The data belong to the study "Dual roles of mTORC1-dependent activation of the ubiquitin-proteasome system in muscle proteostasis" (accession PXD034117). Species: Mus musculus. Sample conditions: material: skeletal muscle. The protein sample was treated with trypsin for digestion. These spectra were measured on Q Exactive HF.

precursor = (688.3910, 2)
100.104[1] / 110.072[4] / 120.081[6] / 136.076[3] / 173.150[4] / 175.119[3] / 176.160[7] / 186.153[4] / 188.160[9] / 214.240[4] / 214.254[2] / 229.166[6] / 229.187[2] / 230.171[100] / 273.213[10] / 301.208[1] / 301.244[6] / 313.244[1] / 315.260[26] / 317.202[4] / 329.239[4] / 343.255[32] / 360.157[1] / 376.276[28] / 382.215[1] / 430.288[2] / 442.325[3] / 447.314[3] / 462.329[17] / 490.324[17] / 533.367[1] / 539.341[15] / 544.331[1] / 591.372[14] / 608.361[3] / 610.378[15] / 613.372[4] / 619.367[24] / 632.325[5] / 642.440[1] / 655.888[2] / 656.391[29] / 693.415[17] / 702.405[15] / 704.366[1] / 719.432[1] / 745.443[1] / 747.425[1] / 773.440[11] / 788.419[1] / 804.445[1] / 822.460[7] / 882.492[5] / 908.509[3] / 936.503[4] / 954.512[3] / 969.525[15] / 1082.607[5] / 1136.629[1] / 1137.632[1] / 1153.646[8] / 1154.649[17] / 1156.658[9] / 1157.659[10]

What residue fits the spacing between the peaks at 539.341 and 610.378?
The observed gap, 71.037, agrees with the residue mass of alanine (A), 71.037.

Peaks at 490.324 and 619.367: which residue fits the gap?
The match is glutamate (E): gap 129.043, residue mass 129.043.

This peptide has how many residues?
Length: 7 residues.

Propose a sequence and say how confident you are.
{"[TMT6plex]-LFEM[Oxidation]AYK[TMT6plex]": "confident, 99%"}

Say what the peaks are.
{"imm. F": 120.081, "imm. Y": 136.076, "whole tag": 230.171, "a1": 315.260, "b1": 343.255, "y1": 376.276, "a2": 462.329, "b2": 490.324, "y2": 539.341, "a3": 591.372, "y3": 610.378, "b3": 619.367, "prec-CH4SO++": 656.391, "y4-CH4SO": 693.415, "b4-CH4SO": 702.405, "b5-CH4SO": 773.440, "y5-CH4SO": 822.460, "b6-CH4SO": 936.503, "y6-CH4SO": 969.525}

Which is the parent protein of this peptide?
Stress-70 protein, mitochondrial (Hspa9, P38647), residues 647 to 653.

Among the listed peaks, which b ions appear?
b1, b2 and b3.

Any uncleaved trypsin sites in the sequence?
No, none.

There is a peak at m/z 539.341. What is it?
The annotation at m/z 539.341 is y2, which stands for the last 2 residues (YK), charge 1+.